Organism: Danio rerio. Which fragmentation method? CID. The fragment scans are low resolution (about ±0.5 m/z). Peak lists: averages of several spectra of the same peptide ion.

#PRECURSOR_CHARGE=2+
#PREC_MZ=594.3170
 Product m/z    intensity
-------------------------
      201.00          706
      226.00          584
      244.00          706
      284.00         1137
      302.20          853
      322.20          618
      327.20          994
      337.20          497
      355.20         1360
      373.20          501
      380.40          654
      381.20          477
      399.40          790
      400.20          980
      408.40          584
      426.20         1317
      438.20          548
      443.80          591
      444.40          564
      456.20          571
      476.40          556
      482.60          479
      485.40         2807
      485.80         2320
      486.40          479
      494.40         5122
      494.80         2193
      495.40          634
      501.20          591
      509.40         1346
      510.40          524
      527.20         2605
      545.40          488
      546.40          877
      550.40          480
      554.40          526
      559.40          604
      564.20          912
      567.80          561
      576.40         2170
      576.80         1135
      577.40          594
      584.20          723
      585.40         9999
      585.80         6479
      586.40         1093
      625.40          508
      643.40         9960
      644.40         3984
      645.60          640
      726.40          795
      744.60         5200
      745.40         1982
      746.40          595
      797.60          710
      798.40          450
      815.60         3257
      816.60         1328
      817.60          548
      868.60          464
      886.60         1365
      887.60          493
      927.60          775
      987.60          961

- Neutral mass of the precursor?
  The expression (m/z − 1.00728) × 2 evaluates to 1186.619 Da.

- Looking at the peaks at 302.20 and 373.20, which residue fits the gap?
  The observed gap, 71.00, agrees with the residue mass of alanine (A), 71.04.

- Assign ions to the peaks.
  y5 546.40; y6 643.40; y7 744.60; y8 815.60; y8 2+ 408.40; y9 886.60; y10 987.60; y10 2+ 494.40; b3 302.20; b4 373.20; b5 444.40; b6 545.40; y8-H2O 797.60; y9-H2O 868.60; y10-H2O 2+ 485.40; b4-H2O 355.20; b5-H2O 426.20; b6-H2O 527.20; b10-NH3 927.60; parent-H2O 2+ 585.40; y6 isotope 644.40; y7 isotope 745.40; y9 isotope 887.60

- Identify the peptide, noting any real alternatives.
  AETAATPSSKPK
Est. probability: 0.99

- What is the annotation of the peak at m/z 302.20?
  The ion b3 accounts for m/z 302.20: the first 3 residues (AET), charge 1+.

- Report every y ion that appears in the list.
  y5, y6, y7, y8, y9 and y10.

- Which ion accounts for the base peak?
  What appears at m/z 585.40 is parent-H2O 2+, namely the whole peptide after loss of water.